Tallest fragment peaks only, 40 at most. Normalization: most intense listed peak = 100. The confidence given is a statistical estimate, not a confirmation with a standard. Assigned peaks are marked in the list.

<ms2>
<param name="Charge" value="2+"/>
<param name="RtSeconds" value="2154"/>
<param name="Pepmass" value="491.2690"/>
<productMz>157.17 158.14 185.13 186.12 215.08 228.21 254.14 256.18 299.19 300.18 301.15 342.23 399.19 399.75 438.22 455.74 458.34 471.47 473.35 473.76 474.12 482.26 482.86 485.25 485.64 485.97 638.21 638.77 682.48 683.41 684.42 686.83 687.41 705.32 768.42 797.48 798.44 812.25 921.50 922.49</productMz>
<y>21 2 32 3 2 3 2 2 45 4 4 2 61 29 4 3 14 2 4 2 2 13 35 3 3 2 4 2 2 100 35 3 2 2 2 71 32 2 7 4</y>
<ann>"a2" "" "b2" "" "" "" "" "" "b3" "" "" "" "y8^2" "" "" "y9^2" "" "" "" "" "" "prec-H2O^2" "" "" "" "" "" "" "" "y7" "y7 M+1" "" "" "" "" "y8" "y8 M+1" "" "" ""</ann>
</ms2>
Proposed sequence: ALNPDAVGPK [0.99]
Calculated monoisotopic mass: 980.5291 Da
Mass error: -5.7 ppm
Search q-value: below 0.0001
Protein match: Solute carrier family 35 member B1 (AB1Y20_009763, A0AB34K7H5)
Protein positions: 78-87
Species: Prymnesium parvum

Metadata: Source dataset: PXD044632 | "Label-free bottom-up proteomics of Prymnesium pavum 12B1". Sampled organism(s): Prymnesium parvum. Sample conditions: strain: 12B1; material: lyophilized cell pellet; extract: tryptic peptides (urea/SDS lysate). Proteins were digested with trypsin. Instrument used: Orbitrap Fusion. Fragmentation used: CID. MS2 resolution: low (0.5 m/z tolerance).